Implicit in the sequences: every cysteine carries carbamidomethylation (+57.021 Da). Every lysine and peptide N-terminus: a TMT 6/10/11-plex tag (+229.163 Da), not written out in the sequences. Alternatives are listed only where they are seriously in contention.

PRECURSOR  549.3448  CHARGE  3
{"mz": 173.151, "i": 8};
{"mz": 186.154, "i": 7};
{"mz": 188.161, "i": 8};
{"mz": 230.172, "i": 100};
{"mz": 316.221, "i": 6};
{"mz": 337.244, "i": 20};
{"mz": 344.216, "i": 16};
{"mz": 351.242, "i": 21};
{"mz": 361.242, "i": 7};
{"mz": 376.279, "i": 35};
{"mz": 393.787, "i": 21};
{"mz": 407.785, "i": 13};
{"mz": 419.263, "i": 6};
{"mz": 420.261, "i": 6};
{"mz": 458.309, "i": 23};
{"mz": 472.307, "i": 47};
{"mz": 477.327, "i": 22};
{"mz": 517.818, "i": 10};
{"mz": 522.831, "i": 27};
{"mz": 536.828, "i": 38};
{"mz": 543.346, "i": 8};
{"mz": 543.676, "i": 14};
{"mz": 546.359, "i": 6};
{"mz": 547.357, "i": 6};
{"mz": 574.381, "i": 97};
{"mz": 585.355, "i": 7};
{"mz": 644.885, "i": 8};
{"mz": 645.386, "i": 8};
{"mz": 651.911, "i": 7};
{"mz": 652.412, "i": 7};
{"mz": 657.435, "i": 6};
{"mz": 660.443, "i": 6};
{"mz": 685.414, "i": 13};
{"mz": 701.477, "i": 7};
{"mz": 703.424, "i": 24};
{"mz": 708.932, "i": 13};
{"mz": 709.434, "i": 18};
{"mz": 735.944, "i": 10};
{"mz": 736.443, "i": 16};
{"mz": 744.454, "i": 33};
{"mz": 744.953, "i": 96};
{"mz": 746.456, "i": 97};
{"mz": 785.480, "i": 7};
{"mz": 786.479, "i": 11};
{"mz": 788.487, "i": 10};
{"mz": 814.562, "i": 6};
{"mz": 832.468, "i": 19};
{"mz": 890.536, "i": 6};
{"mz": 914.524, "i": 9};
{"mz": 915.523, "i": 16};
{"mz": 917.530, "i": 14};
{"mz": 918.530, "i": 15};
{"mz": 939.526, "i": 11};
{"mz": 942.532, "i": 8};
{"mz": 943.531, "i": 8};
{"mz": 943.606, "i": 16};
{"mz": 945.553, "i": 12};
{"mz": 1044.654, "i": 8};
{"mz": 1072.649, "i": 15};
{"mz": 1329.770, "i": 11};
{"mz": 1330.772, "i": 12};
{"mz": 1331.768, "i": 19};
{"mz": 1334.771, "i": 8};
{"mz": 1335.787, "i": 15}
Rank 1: NKLEEPTK, probability 99%
Elemental formula: C65[13C]12H131N14[15N]3O21 | Theoretical neutral mass: 1645.0019 Da | Mass error: +6.5 ppm | Share of listed intensity explained: 47% | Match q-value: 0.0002 | Organism: Desulfitobacterium hafniense | Residues the ladder does not order: none
Ions assigned: 230.172 -> tag ion; 316.221 -> a1; 344.216 -> b1; 351.242 -> b2²⁺; 376.279 -> y1; 407.785 -> b3²⁺; 472.307 -> b4²⁺; 477.327 -> y2; 536.828 -> b5²⁺; 543.346 -> precursor-H2O³⁺; 543.676 -> precursor-NH3³⁺; 574.381 -> y3; 585.355 -> b6²⁺; 651.911 -> y7²⁺; 652.412 -> y7²⁺ iso1; 685.414 -> y4-H2O; 701.477 -> b2; 703.424 -> y4; 814.562 -> b3; 832.468 -> y5; 943.606 -> b4; 945.553 -> y6; 1044.654 -> a5; 1072.649 -> b5

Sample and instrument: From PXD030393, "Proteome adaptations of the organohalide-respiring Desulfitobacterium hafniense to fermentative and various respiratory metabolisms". The sample was obtained from Desulfitobacterium hafniense DCB-2. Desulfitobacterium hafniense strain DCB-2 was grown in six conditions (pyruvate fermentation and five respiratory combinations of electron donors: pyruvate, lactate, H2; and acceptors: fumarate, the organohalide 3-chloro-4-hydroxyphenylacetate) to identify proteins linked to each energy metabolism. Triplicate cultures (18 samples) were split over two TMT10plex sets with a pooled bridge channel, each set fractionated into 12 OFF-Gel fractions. Recorded for this sample: strain: DCB-2; material: cells; extract: OFF-Gel peptide fraction; fraction: 07. Protease: trypsin. The instrument was Orbitrap Fusion Lumos, and the fragmentation method was HCD.